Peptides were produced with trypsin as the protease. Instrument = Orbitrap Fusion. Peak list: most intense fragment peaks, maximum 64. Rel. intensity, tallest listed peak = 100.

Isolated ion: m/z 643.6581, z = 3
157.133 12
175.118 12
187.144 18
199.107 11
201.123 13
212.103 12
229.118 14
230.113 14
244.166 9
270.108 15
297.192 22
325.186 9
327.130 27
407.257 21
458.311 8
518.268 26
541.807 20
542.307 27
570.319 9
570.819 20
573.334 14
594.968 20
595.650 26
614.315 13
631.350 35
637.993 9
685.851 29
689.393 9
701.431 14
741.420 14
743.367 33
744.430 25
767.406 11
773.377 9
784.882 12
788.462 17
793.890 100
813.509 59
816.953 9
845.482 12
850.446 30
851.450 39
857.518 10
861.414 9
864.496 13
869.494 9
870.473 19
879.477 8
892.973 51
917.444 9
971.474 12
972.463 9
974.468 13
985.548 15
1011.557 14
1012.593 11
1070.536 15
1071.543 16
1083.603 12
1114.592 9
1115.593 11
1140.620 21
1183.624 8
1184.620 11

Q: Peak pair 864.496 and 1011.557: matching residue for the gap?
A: The spacing of 147.061 matches phenylalanine (F), whose residue mass is 147.068.

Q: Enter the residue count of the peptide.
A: The peptide is 17 residues long.

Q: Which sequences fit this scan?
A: AGTITDTEEFYKDVLAR
Confidence: confident

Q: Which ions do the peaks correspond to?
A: 793.890 -> y_13 2+; 743.367 -> y_12 2+; 685.851 -> y_11 2+; 1140.620 -> y_9; 701.431 -> y_6; 573.334 -> y_5; 1011.557 -> y_8; 230.113 -> b_3; 864.496 -> y_7; 212.103 -> b_3-H2O; 784.882 -> y_13-H2O 2+; 175.118 -> y_1; 325.186 -> b_4-H2O; 637.993 -> prec-NH3 3+; 458.311 -> y_4